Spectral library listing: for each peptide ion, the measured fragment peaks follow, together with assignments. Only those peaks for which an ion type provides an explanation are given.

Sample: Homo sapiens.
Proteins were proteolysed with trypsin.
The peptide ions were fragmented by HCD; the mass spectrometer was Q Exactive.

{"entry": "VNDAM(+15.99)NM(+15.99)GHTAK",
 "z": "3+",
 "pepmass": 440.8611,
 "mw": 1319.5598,
 "mzs": [110.071, 129.102, 130.086, 147.113, 197.092, 202.082, 214.119, 218.150, 230.077, 239.114, 301.114, 319.197, 429.201, 461.199, 464.719, 496.717, 513.277, 522.231, 554.230, 602.739, 660.311, 710.358, 774.353, 857.390, 921.390, 928.426],
 "intensities": [29.5, 100.0, 26.7, 61.4, 19.0, 9.9, 16.6, 30.9, 31.5, 18.9, 19.6, 33.9, 17.5, 17.4, 24.5, 23.3, 33.3, 26.6, 11.5, 11.0, 13.2, 22.1, 34.8, 25.0, 18.5, 12.3],
 "annotation": ["imm. H", "y1-H2O", "y1-NH3", "y1", "b2-NH3", "internal ND-CO", "b2", "y2", "internal ND", "internal HT", "internal NDA", "y3", "y8-CH4SO++", "y8++", "y9-CH4SO++", "y9++", "y5", "y10-CH4SO++", "y10++", "y11-NH3++", "y6", "y7-CH4SO", "y7", "y8-CH4SO", "y8", "y9-CH4SO"]}
P(correct): 99%

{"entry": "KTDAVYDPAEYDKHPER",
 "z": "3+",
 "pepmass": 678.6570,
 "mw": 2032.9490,
 "mzs": [110.071, 136.075, 169.097, 175.119, 269.640, 286.139, 288.119, 298.139, 333.687, 345.176, 387.187, 401.214, 472.732, 487.287, 515.282, 538.272, 576.229, 612.291, 621.297, 666.366, 672.982, 704.323, 760.342, 781.393, 793.371, 809.876, 845.396, 902.907, 944.455, 953.433, 961.462, 1073.498, 1090.503, 1144.535, 1241.589, 1356.618, 1519.674],
 "intensities": [7.2, 14.7, 5.8, 17.9, 13.9, 7.1, 19.7, 7.2, 6.1, 6.7, 8.5, 52.3, 10.4, 5.8, 12.0, 39.3, 8.6, 6.8, 100.0, 24.6, 11.0, 5.9, 19.7, 15.6, 42.5, 10.3, 11.2, 14.7, 28.7, 20.3, 7.2, 20.0, 7.8, 9.6, 40.2, 12.4, 12.3],
 "annotation": ["imm. H", "imm. Y", "internal PA", "y1", "y4++", "internal DAV", "internal TDA", "internal PAE", "y5++", "b3", "internal TDAV", "y3", "y7++", "a5", "b5", "y4", "internal PAEYD", "y10-H2O++", "y10++", "y5", "p-NH3+++", "internal PAEYDK", "y12++", "y6", "b7", "y13++", "y14++", "y15++", "y7", "y16++", "b9", "y8", "b10", "y9", "y10", "y11", "y12"]}
P(correct): 99%

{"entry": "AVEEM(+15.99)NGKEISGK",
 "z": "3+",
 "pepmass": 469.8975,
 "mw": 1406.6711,
 "mzs": [102.055, 129.102, 130.086, 143.118, 147.112, 171.113, 186.124, 201.123, 204.134, 291.166, 404.250, 490.248, 533.293, 545.761, 554.768, 587.288, 610.284, 619.288, 718.407, 832.449],
 "intensities": [14.3, 82.1, 15.2, 100.0, 23.6, 19.8, 7.5, 8.8, 16.1, 27.5, 9.7, 9.7, 10.9, 10.9, 10.9, 11.2, 29.5, 22.4, 12.2, 12.9],
 "annotation": ["imm. E", "y1-H2O", "y1-NH3", "a2", "y1", "b2", "y2-H2O", "internal IS", "y2", "y3", "y4", "y9++", "y5", "y10-H2O++", "y10++", "y11-CH4SO++", "y11-H2O++", "y11++", "y7", "y8"]}
P(correct): 99%

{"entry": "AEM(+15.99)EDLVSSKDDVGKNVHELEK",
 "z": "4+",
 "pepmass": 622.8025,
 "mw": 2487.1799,
 "mzs": [102.055, 129.102, 130.086, 147.112, 173.092, 201.087, 259.074, 277.085, 389.239, 392.111, 518.281, 527.286, 562.285, 576.821, 595.311, 655.340, 691.846, 714.362, 763.372, 799.409, 842.926, 868.450, 892.461, 1006.517, 1053.567],
 "intensities": [30.5, 50.0, 14.5, 23.9, 100.0, 64.5, 19.3, 22.2, 14.4, 22.6, 15.1, 16.2, 20.0, 31.3, 14.6, 26.5, 20.0, 19.7, 30.1, 21.9, 82.9, 27.3, 37.8, 18.0, 14.6],
 "annotation": ["imm. E", "y1-H2O", "y1-NH3", "y1", "a2", "b2", "internal EM(+15.99)-H2O", "internal EM(+15.99)", "y3", "internal M(+15.99)ED", "y4", "y9++", "y15+++", "y10++", "y16+++", "y5", "y12++", "y19+++", "y20+++", "y14++", "y15++", "y7", "y16++", "y18++", "y9"]}
P(correct): 99%

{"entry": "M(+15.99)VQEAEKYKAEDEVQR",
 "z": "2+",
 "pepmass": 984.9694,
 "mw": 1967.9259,
 "mzs": [136.076, 175.119, 219.116, 375.168, 531.287, 646.312, 846.392, 853.408, 861.917, 931.444, 952.968, 974.486, 975.967, 976.462, 1137.551, 1265.647, 1394.684, 1465.723, 1594.771],
 "intensities": [6.8, 5.5, 4.8, 4.7, 12.6, 4.2, 13.5, 5.1, 8.3, 4.9, 100.0, 14.4, 5.2, 10.0, 18.6, 11.4, 8.3, 6.1, 4.9],
 "annotation": ["imm. Y", "y1", "a2", "b3", "y4", "y5", "y7", "y14-NH3++", "y14++", "b8-CH4SO", "p-CH4SO++", "y8", "p-H2O++", "p-NH3++", "y9", "y10", "y11", "y12", "y13"]}
P(correct): 99%